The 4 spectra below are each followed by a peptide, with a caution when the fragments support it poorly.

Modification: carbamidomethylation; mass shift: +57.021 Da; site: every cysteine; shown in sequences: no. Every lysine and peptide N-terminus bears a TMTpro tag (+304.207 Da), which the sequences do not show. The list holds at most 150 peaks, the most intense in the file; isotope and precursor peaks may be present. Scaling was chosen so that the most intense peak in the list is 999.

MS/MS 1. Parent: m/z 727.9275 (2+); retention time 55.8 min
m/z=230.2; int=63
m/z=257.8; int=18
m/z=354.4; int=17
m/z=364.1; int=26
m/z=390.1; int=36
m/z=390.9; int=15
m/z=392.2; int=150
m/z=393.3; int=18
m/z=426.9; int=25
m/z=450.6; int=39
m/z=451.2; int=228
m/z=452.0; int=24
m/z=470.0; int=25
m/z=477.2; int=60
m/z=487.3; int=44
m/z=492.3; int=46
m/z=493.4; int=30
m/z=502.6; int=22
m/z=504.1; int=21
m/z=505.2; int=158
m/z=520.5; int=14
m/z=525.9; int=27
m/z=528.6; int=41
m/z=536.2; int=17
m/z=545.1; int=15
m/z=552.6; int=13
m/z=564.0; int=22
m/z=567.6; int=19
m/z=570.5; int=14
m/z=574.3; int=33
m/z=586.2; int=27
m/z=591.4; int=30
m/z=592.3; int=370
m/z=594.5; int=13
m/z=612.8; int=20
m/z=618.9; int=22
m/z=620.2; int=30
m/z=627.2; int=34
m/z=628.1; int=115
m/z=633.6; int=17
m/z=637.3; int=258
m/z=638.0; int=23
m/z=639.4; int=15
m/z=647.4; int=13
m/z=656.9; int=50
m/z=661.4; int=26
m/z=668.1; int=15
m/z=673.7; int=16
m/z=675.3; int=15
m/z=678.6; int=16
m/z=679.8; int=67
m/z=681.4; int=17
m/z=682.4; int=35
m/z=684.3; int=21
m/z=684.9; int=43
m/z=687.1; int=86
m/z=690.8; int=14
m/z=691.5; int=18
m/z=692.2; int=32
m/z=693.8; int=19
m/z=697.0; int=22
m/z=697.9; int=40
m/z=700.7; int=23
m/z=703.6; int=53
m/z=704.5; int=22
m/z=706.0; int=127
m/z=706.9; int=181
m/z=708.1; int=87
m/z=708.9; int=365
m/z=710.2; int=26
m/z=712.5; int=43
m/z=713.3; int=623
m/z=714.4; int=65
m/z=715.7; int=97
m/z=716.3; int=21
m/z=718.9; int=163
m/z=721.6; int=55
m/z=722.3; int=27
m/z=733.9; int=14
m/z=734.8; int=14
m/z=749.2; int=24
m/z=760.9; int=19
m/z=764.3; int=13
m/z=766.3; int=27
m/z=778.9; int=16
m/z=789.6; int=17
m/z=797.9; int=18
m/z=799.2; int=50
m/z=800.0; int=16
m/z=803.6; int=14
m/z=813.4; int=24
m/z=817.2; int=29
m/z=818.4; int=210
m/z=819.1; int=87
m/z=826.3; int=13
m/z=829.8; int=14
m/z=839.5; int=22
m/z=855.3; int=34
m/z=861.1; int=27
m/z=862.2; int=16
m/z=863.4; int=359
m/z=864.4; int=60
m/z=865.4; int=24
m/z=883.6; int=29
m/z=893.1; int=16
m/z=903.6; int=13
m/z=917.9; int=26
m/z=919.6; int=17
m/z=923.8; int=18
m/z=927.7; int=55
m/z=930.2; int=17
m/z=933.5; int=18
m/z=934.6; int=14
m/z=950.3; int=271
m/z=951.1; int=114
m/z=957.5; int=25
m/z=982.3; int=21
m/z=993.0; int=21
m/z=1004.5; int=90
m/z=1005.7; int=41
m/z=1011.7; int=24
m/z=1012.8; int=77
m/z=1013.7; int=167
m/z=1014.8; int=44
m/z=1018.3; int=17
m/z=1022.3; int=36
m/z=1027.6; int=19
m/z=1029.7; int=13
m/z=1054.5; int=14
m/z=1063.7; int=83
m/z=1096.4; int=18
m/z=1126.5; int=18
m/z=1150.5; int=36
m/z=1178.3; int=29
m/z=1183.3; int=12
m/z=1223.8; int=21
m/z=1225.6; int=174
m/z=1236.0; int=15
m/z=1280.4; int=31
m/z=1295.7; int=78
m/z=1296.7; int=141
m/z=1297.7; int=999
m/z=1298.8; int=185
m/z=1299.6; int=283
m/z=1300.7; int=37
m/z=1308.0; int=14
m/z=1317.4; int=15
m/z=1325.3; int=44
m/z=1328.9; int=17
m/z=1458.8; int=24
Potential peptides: {"SISPEWK": "85%"}
Marked peaks:
451.2 → y1
637.3 → y2
766.3 → y3
863.4 → y4
950.3 → y5
392.2 → b1
505.2 → b2
592.3 → b3
818.4 → b5
1004.5 → b6
487.3 → b2-H2O
574.3 → b3-H2O
364.1 → a1
477.2 → a2
718.9 → precursor-H2O^2
393.3 → b1 iso1
452.0 → y1 iso1
864.4 → y4 iso1

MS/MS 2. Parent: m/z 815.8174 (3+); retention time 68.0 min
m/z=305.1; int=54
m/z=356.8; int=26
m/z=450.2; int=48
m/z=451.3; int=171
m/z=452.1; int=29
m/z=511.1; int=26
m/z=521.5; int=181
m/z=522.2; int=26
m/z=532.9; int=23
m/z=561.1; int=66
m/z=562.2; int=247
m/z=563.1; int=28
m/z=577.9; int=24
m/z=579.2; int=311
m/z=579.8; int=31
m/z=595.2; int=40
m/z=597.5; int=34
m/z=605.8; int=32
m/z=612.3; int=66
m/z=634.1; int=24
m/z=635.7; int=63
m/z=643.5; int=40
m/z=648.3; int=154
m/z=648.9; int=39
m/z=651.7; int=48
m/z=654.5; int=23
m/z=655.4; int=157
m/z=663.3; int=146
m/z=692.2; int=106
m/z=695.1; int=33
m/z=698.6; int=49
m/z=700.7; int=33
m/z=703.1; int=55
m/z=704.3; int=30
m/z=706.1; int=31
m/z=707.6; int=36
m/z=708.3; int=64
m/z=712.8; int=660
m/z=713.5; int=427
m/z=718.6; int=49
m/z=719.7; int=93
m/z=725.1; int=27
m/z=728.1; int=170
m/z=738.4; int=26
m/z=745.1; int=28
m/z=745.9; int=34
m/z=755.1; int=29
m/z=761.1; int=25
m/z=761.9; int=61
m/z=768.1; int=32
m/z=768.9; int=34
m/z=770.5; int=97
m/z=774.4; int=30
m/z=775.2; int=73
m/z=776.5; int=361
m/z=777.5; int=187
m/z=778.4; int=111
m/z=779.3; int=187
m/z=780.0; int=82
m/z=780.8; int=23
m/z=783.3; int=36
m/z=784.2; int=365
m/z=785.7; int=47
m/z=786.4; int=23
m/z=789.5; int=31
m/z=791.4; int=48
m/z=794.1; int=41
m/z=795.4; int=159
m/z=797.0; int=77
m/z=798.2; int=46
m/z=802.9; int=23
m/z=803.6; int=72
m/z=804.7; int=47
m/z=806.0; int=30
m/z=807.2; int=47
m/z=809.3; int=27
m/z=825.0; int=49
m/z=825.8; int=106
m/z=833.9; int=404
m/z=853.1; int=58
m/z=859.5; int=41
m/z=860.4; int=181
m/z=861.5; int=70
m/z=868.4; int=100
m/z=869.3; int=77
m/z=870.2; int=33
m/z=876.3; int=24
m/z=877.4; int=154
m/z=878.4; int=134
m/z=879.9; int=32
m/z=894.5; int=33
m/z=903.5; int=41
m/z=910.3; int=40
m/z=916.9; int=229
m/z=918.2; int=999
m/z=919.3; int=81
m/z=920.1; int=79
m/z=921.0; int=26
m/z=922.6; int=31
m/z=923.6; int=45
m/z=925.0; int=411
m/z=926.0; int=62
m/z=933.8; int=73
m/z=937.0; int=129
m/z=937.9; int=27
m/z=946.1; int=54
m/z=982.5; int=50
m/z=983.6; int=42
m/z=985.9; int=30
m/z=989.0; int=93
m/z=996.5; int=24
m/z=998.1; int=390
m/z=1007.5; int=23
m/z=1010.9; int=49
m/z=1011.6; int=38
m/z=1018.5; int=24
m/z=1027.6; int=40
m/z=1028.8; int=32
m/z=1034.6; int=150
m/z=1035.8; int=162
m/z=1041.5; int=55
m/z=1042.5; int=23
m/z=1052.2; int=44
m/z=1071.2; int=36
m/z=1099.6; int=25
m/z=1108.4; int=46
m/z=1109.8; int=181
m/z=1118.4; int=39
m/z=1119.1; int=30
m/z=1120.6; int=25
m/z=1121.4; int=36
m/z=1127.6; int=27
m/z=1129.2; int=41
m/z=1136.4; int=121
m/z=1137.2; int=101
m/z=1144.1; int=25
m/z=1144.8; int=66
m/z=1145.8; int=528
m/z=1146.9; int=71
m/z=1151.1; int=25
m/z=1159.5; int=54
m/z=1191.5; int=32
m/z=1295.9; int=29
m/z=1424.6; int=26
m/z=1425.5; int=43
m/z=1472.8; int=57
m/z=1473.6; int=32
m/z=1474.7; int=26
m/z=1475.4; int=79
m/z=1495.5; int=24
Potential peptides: no peptide assigned

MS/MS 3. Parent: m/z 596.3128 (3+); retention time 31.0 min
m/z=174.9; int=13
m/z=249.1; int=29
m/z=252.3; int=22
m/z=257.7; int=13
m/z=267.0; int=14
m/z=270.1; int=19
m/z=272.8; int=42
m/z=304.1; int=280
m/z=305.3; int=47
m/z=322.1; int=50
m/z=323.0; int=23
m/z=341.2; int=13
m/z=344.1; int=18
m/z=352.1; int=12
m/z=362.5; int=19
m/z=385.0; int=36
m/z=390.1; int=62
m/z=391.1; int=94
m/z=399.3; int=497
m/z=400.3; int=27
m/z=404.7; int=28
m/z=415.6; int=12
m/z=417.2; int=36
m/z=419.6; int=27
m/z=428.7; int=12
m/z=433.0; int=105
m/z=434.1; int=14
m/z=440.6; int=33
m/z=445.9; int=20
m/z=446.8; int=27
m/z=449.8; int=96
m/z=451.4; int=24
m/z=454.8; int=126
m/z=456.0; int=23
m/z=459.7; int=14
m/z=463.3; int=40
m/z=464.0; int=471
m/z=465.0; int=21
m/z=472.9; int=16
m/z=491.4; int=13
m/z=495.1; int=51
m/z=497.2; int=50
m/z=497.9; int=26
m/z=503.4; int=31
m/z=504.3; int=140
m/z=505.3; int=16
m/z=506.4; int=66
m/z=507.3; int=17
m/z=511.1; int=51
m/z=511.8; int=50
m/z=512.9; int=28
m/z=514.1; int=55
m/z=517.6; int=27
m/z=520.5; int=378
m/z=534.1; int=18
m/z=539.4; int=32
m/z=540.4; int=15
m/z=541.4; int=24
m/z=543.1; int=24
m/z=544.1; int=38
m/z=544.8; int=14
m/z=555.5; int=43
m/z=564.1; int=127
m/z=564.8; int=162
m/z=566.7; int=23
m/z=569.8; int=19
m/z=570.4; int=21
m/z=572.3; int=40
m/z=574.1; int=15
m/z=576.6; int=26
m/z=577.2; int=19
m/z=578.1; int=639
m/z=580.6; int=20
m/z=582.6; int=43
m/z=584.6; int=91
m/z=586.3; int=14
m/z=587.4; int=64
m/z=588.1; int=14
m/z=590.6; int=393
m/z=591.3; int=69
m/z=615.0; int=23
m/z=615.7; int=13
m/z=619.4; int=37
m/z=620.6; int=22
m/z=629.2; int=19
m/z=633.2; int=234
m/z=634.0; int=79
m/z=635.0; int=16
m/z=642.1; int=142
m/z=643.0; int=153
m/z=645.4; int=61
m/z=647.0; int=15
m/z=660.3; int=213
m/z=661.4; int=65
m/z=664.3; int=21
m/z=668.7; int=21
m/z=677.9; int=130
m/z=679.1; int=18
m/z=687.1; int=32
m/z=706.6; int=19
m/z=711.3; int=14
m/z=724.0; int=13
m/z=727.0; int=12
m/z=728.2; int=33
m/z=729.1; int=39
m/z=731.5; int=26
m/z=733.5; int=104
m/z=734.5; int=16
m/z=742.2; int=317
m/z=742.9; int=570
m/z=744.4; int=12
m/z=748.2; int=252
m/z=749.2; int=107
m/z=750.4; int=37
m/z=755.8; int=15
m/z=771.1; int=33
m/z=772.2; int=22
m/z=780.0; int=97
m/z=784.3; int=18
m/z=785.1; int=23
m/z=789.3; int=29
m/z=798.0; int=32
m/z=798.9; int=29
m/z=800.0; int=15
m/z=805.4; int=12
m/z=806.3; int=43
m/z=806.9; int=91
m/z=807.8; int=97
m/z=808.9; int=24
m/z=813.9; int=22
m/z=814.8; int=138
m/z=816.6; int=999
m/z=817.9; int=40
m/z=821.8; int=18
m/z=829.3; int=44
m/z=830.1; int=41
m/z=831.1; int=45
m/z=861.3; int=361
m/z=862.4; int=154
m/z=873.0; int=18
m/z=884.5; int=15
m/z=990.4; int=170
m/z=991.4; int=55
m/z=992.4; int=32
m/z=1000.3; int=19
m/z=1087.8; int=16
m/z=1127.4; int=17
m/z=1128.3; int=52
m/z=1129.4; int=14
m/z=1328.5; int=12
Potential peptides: unidentified

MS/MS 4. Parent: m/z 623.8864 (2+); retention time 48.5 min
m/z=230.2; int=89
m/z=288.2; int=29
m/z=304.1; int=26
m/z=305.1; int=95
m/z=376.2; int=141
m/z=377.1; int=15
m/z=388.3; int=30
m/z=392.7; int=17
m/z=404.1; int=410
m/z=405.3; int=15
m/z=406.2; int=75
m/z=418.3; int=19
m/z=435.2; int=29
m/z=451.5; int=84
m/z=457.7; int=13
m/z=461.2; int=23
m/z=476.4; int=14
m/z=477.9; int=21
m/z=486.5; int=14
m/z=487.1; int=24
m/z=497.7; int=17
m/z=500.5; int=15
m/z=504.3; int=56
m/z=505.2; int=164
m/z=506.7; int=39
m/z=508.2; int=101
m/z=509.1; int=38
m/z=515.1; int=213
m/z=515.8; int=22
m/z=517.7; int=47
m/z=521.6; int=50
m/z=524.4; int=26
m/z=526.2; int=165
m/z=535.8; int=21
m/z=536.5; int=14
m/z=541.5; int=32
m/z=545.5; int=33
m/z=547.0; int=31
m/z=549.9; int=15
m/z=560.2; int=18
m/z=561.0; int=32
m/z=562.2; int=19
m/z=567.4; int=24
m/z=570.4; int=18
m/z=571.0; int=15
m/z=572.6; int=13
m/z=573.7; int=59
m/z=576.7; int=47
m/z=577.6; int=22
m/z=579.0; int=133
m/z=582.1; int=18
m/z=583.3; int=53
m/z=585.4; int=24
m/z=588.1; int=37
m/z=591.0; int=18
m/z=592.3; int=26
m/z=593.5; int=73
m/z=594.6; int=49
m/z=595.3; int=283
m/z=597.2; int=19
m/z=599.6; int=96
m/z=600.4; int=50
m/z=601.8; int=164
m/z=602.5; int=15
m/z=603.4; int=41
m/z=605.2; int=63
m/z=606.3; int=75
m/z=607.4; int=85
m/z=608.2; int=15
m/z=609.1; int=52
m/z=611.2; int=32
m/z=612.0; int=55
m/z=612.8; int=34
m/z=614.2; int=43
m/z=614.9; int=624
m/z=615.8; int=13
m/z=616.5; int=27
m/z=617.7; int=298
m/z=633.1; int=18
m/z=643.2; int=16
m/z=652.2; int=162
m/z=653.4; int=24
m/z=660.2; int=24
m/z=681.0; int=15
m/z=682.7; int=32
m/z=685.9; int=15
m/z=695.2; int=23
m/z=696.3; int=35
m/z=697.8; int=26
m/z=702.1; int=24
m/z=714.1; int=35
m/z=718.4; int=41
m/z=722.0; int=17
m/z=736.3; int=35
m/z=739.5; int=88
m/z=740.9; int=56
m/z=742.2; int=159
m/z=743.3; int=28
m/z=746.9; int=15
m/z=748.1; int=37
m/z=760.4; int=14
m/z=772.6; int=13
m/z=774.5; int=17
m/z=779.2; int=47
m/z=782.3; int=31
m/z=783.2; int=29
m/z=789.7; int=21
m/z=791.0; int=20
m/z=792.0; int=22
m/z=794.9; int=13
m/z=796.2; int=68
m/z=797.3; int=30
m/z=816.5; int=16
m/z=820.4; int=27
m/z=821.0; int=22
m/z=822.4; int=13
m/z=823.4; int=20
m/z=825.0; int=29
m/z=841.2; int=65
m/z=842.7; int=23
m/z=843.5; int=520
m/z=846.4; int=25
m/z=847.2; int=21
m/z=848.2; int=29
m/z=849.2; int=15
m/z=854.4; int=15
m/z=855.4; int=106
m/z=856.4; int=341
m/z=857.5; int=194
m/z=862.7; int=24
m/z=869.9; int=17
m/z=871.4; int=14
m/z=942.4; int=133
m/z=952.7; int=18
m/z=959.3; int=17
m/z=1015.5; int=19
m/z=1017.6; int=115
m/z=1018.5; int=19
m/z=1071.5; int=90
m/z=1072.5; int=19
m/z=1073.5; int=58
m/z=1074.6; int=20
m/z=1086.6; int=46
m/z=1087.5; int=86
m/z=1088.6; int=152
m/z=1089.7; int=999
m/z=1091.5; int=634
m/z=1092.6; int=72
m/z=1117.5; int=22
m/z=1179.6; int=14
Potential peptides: no peptide assigned

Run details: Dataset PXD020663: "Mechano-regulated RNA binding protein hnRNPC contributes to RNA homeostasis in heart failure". Organism of origin: Homo sapiens. The study asks how extracellular matrix remodelling in heart failure changes the RNA-binding protein hnRNPC, its localisation to the sarcomeric Z-disk, and alternative splicing. The proteomics part uses hnRNPC immunoprecipitation and TMT-labelled quantitative proteomics. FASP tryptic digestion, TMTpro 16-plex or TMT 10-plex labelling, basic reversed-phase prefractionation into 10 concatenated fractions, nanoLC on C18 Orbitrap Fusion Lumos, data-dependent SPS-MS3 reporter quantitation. Peptides were produced with trypsin as the protease. The peptide ions were fragmented by CID; the mass spectrometer was Orbitrap Fusion Lumos. Fragments were measured at unit resolution, so match them within 0.5 m/z.